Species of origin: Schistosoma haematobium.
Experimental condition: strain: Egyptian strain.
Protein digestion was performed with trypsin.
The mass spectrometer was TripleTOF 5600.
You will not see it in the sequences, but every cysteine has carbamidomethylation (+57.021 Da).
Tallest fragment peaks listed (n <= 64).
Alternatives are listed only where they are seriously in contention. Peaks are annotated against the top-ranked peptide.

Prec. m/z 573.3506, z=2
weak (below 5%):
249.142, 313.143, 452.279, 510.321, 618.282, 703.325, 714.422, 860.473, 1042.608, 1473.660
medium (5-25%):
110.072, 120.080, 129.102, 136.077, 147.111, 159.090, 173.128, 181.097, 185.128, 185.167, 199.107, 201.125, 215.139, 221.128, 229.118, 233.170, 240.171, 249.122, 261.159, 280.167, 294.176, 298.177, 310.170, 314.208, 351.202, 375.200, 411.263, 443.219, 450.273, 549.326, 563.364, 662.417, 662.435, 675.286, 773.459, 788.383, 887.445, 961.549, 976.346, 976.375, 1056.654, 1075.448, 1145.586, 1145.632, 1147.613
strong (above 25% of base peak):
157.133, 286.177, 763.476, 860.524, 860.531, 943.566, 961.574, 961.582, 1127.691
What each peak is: y1 +K at 147.111 | y2 +F at 294.176 | y3 +G at 351.202 | y4 +V at 450.273 | y5 +L at 563.364 | y6 +V at 662.417 | y7 +T at 763.476 | y8 +P at 860.524 | y9 +T at 961.574 | b2 +AL at 185.128 | b3 +T at 286.177 | y1-H2O at 129.102 | y9-H2O at 943.566 | y10-H2O at 1056.654 | a2 at 157.133 | int. PTV-H2O at 280.167 | int. PTV at 298.177 | int. TVL at 314.208 | int. PTVL at 411.263 | F immonium at 120.080
Sequences that fit:
- ALTPTVLVGFK (prob. 99%)
Modified residues: none; Theoretical neutral mass: 1144.6856 Da; Mass error: +0.9 ppm; Intensity explained: 45%; Backbone bonds with an ion: 9 of 10; Precursor neutral mass: 1144.687 Da